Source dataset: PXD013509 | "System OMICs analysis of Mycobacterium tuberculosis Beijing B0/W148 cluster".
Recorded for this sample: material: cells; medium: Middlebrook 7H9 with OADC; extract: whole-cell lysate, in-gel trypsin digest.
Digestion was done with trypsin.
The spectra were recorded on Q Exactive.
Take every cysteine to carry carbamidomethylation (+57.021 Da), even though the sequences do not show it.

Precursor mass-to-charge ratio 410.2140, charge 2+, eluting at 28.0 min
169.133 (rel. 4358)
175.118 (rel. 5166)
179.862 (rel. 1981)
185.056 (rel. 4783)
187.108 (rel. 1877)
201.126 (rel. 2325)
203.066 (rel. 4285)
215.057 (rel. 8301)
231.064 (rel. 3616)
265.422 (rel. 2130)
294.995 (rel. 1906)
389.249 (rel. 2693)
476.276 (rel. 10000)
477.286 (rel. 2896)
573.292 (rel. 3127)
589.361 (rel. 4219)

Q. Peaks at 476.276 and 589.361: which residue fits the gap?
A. The separation is 113.085, consistent with leucine or isoleucine (L/I) at residue mass 113.084.

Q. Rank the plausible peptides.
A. DDLSTIR (prob. 0.99)

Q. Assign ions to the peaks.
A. 175.118 (y1), 389.249 (y3), 476.276 (y4), 589.361 (y5), 231.064 (b2), 203.066 (a2)

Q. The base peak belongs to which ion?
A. m/z 476.276 is y4: the last 4 residues (STIR), charge 1+.

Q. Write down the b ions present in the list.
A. b2.

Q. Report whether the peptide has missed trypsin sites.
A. No missed cleavages.